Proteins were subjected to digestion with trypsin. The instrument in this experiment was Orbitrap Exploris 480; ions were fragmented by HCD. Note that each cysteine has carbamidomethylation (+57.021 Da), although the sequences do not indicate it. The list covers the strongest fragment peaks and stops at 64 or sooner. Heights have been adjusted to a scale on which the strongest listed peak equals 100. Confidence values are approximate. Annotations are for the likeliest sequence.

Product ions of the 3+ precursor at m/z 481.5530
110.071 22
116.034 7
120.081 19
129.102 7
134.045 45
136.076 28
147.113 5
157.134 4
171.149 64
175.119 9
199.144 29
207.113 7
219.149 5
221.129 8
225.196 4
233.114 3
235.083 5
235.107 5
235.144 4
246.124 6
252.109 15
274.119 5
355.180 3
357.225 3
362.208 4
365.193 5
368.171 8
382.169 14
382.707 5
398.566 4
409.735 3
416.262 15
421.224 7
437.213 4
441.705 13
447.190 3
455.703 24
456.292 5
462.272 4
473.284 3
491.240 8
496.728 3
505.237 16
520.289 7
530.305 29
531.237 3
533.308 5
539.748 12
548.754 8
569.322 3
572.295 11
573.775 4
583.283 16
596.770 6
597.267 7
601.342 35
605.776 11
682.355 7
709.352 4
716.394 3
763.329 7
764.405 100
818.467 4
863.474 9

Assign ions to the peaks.
134.045	y(1) +D
233.114	y(2) +V
252.109	b(2) +NH
365.193	b(3) +L
763.329	b(6) +NM(+15.99)H
382.169	b(6) 2+
455.703	b(7) 2+ +F
505.237	b(8) 2+ +V
548.754	b(9) 2+ +S
605.776	b(10) 2+ +N
116.034	y(1)-H2O
235.083	b(2)-NH3
447.190	b(7)-NH3 2+
496.728	b(8)-NH3 2+
539.748	b(9)-H2O 2+
596.770	b(10)-H2O 2+
597.267	b(10)-NH3 2+
531.237	M(+15.99)HFV internal
110.071	imm. H
120.081	imm. F

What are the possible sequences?
NHLNM(+15.99)HFVSNVD, confident, 99%

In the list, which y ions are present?
y1 and y2.

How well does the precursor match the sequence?
m/z calculated: 481.5542. Resulting error: -2.5 ppm.

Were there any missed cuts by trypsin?
No, none.